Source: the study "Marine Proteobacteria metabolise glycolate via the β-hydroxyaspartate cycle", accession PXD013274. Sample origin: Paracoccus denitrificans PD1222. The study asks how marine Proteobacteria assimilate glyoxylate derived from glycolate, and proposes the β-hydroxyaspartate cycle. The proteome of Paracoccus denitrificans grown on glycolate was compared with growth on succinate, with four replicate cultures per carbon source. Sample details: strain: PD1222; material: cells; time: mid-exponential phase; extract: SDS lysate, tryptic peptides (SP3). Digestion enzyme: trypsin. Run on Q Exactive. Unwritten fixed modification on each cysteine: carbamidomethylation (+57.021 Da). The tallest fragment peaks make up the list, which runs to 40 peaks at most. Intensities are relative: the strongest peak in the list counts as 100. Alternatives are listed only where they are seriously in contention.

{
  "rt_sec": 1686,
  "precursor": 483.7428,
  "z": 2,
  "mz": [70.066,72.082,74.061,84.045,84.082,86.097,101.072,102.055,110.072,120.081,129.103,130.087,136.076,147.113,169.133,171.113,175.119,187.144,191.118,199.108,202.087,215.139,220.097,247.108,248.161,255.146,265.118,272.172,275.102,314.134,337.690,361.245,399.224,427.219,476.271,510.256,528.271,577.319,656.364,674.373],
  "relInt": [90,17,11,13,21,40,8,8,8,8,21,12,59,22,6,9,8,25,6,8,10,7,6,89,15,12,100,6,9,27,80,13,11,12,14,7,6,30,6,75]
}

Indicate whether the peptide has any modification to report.
None.

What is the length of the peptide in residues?
The peptide is 8 residues long.

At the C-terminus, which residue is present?
Lysine (K)

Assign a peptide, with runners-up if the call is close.
1. EYPTDLTK (0.99)

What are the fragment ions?
| m/z | ion |
|---|---|
| 147.113 | y(1) |
| 248.161 | y(2) |
| 361.245 | y(3) |
| 476.271 | y(4) |
| 577.319 | y(5) |
| 674.373 | y(6) |
| 337.690 | y(6)^2+ |
| 129.103 | y(1)-H2O |
| 130.087 | y(1)-NH3 |
| 656.364 | y(6)-H2O |
| 275.102 | b(2)-H2O |
| 102.055 | a(1) |
| 265.118 | a(2) |
| 171.113 | int(PT-CO) |
| 187.144 | int(LT-CO) |
| 199.108 | int(PT) |
| 215.139 | int(LT) |
| 314.134 | int(PTD) |
| 427.219 | int(PTDL) |
| 70.066 | immonium P |
| 74.061 | immonium T |
| 84.045 | immonium E-H2O |
| 84.082 | immonium K-NH3 |
| 86.097 | immonium L/I |
| 136.076 | immonium Y |

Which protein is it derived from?
Ferritin, Dps family protein (Pden_1767, A1B2X0), residues 93 to 100.